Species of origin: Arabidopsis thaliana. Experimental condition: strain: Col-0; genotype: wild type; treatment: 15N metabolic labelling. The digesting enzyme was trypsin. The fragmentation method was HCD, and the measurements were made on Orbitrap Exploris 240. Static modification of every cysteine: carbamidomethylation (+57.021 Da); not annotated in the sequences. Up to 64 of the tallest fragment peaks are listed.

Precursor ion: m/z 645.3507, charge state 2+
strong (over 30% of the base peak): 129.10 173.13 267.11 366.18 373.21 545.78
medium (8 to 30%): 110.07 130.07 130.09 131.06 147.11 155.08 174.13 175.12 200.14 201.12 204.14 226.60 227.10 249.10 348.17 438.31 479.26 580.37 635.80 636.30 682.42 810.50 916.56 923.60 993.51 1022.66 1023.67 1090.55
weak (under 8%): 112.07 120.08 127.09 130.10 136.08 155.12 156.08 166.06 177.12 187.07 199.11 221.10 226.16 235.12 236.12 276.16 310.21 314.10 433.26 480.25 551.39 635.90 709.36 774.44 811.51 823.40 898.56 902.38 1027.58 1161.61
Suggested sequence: KAPGLNTQFEGK [0.99]
PTMs: none
Error: +7.2 ppm
Matched intensity: 29%
Neutral mass: 1288.687 Da
Order not shown by the fragments: G4-L5, T7-Q8
Annotated peaks:
147.11 y1
204.14 y2
480.25 y4
709.36 y6
823.40 y7
993.51 y9
1090.55 y10
545.78 y10²⁺
1161.61 y11
200.14 b2
479.26 b9²⁺
129.10 y1-H2O
130.09 y1-NH3
120.08 imm(F)